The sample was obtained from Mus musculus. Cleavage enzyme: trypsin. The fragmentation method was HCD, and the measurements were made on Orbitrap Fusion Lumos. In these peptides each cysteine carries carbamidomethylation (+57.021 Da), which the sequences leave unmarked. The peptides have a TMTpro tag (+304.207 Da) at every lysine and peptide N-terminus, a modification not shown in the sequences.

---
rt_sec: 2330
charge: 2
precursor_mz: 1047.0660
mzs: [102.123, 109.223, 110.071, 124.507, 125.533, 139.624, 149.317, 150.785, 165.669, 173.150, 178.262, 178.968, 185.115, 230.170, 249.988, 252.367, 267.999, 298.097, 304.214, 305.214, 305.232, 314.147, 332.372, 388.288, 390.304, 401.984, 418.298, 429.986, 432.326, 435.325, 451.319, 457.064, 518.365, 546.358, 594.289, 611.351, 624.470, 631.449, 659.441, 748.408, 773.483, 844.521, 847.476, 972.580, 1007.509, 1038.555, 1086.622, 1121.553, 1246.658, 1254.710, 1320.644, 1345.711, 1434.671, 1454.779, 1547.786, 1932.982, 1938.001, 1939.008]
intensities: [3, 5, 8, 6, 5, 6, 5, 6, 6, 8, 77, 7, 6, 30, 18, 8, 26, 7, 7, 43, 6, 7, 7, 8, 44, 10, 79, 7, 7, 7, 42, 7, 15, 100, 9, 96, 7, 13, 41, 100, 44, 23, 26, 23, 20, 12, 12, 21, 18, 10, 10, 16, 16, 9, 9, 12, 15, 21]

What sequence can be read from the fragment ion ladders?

The precursor appears at m/z 1047.0660 with charge 2+; its neutral mass is 2092.117 Da.

y series, read from the C-terminus, starting from water plus a proton (19.018):
y1 451.319: +432.301 = K(+304.21)
y2 611.351: +160.032 = C(+57.02)
y3 748.408: +137.057 = H
y4 847.476: +99.068 = V
y5 1007.509: +160.033 = C(+57.02)
y6 1121.553: +114.044 = N
y8 1320.644: +199.091 = possibly A + Q (order not shown)
y10 1547.786: +227.142 = possibly A + R, or L/I + N, or Q + V (order not shown)
Between the last y ion and the whole peptide (MH+): 545.34 = possibly L/I + Q, after taking off the terminal +304.21 (order not shown)

b ladder from the N-terminus, baseline proton = 1.007:
b1 418.298: +417.291 = L/I with the terminal +304.21
b2 546.358: +128.060 = Q
b3 659.441: +113.083 = L/I
b4 773.483: +114.042 = N
b5 844.521: +71.038 = A
b6 972.580: +128.059 = Q
b7 1086.622: +114.042 = N
b8 1246.658: +160.036 = C(+57.02)
b9 1345.711: +99.053 = V
How far from the last b ion to MH+ minus water? 729.40 = an open gap

Peptide: LQINAQNCVHCK | calculated mass: 2092.117 Da. Caveat: nothing in these steps tells L from I.

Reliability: 99%
Fragment matches: imm(H) at 110.07 | int. HC at 298.10 | cleaved tag at 305.21 | int. NAQ at 314.15 | a1+ at 390.30 | b1+ at 418.30 | y1+ at 451.32 | a2+ at 518.37 | b2+ at 546.36 | y2+ at 611.35 | a3+ at 631.45 | b3+ at 659.44 | y3+ at 748.41 | b4+ at 773.48 | b5+ at 844.52 | y4+ at 847.48 | b6+ at 972.58 | y5+ at 1007.51 | precursor-NH3++ at 1038.56 | b7+ at 1086.62 | y6+ at 1121.55 | b8+ at 1246.66 | y8+ at 1320.64 | b9+ at 1345.71 | y10+ at 1547.79